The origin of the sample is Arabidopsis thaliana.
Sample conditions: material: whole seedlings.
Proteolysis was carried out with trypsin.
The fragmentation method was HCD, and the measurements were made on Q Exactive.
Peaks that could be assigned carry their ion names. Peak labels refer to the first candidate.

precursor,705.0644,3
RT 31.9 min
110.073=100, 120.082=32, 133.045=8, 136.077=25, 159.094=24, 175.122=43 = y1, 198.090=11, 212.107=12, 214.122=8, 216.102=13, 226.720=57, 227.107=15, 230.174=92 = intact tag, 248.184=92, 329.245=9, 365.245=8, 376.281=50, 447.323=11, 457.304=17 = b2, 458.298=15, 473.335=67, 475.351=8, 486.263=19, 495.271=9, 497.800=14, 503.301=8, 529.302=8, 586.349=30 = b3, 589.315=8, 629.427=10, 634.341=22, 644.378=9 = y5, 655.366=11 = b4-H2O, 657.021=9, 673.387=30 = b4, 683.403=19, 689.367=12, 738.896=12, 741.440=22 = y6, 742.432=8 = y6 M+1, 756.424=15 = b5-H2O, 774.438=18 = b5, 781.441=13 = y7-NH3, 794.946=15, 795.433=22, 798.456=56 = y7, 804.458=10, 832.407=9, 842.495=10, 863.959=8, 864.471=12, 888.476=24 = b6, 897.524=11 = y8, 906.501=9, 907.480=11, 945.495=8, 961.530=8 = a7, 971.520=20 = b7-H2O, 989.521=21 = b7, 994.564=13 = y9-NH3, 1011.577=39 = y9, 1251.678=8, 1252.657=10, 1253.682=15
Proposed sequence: [TMT6plex]-NLESTNTINVGPNLLER
P(correct): 99%
Molecular formula: C87[13C]4H154N25[15N]O31 | Monoisotopic mass: 2112.1378 Da | Precursor mass error: +15.9 ppm | Matched intensity: 37% | Bonds covered: 12 of 16 | Precursor neutral mass: 2112.171 Da